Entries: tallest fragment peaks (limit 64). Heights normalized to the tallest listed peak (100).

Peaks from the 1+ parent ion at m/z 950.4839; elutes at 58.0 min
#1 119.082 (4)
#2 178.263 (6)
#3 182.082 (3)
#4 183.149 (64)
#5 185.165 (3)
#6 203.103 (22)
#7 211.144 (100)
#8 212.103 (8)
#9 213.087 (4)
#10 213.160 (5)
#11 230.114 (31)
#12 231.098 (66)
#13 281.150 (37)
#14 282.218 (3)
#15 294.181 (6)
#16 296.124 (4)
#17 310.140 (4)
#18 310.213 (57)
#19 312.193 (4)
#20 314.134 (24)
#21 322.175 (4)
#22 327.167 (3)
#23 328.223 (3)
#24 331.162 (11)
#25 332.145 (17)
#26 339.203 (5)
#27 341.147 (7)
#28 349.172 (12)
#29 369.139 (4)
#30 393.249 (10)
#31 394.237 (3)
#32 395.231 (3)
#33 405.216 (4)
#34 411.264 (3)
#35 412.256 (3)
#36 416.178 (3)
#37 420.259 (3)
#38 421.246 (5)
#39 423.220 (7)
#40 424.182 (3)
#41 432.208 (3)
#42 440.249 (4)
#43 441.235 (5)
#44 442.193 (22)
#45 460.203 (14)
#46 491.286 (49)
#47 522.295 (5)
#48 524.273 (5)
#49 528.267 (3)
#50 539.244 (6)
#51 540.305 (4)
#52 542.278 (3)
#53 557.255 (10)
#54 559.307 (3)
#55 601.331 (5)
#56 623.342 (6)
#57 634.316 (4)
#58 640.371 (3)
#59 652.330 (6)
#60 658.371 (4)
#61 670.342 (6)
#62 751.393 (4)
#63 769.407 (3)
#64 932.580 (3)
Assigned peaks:
m/z 182.082: y1 +Y
m/z 281.150: y2 +V
m/z 394.237: y3 +I
m/z 491.286: y4 +P
m/z 231.098: b2 +TE
m/z 332.145: b3 +T
m/z 460.203: b4 +Q
m/z 557.255: b5 +P
m/z 670.342: b6 +I
m/z 769.407: b7 +V
m/z 442.193: b4-H2O
m/z 539.244: b5-H2O
m/z 652.330: b6-H2O
m/z 751.393: b7-H2O
m/z 203.103: a2
m/z 432.208: a4
m/z 310.213: PIV internal
m/z 327.167: TQP internal
m/z 339.203: QPI internal
m/z 440.249: TQPI internal
Putative peptide: TETQPIVY (99%)
Error: +1.0 ppm; Matched intensity: 45%; Backbone bonds with an ion: 6 of 7; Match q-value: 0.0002; Source protein: Clathrin heavy chain 1 (CLTC, Q00610); Location: 1627-1634; Protein's organism: Homo sapiens; Neutral mass: 949.477 Da

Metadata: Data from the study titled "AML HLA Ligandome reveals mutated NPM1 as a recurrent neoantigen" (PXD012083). Biological source: Homo sapiens. Experimental condition: clinical group: acute myeloid leukemia; extract: HLA-bound peptides (immunoprecipitation). Enzyme field: none; sample not digested. Peptides were fragmented with HCD.